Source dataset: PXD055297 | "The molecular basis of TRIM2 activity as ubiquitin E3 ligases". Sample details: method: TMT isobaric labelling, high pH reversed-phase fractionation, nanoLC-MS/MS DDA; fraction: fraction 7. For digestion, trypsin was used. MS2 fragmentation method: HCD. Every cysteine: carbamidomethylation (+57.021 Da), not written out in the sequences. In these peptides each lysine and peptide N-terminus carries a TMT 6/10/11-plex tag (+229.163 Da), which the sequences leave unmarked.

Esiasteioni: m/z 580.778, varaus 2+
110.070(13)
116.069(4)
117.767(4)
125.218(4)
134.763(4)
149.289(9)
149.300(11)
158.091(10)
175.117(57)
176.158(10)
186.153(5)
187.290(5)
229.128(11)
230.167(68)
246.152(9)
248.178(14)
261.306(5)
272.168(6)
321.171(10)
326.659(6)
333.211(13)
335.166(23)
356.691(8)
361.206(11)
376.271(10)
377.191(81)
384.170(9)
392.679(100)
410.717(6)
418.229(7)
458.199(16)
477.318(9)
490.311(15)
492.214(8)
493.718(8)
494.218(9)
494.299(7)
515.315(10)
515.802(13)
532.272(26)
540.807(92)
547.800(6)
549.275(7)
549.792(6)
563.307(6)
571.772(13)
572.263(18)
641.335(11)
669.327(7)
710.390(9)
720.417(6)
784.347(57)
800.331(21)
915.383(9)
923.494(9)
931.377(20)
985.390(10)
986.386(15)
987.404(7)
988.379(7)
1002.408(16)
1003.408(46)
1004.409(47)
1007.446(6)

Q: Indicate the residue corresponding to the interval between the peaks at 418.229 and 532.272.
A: A difference of 114.043 is observed; it matches asparagine (N), residue mass 114.043.

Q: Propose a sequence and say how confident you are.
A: MGNHDMAR
Match confidence: firm, 99%

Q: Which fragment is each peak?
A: 110.070: Imm-H, 158.091: y1-NH3, 175.117: y1, 229.128: y2-NH3, 230.167: whole tag, 246.152: y2, 326.659: b4-NH3^2+, 333.211: a1, 335.166: b4^2+, 361.206: b1, 377.191: y3, 384.170: b5-NH3^2+, 392.679: b5^2+, 418.229: b2, 458.199: b6^2+, 492.214: y4, 493.718: b7^2+, 494.218: b7^2+ 13C, 532.272: b3, 571.772: prec-H2O^2+, 572.263: prec-NH3^2+, 641.335: a4, 669.327: b4, 784.347: b5, 800.331: y7, 915.383: b6

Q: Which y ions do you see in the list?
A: y1, y2, y3, y4 and y7.

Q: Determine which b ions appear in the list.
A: b1, b2, b3, b4, b5, b6 and b7.

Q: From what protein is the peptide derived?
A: Integrator complex subunit 7 (Ints7, Q7TQK1, Mus musculus), residues 536 to 543.